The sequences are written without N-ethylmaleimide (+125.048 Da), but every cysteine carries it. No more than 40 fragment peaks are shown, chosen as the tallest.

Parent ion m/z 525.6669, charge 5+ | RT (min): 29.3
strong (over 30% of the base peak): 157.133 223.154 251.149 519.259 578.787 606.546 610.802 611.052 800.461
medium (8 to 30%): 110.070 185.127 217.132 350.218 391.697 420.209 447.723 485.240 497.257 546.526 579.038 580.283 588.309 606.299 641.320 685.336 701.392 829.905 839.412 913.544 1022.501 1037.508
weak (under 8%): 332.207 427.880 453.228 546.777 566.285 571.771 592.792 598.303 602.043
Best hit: ALQEQRPSQPAHPFPTGPSTHNAR [fairly high]
Modifications: none | Chemical formula: C113H174N38O35 | Bond coverage: 9 of 23 | Observed mass: 2623.298 Da | Stretches of unproven order: A1-L2, Q3-H12, P15-T16, H21-R24
Fragment matches: immonium H 110.070, a2 157.133, b2 185.127, y7(2+) 391.697, y8(2+) 420.209, y12(3+) 427.880, y4 497.257, y10(2+) 519.259, y11(2+) 592.792, y5 598.303, y12(2+) 641.320, y6 685.336, y8 839.412, y10 1037.508

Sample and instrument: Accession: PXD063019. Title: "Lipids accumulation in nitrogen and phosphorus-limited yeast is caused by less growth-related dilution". The study covers Yarrowia lipolytica and Rhodotorula toruloides. Experimental condition: strain: IFO0880; material: cells; method: label-free data-dependent acquisition, Orbitrap Fusion Lumos. Peptides were produced with trypsin as the protease. Fragment ions were generated by HCD.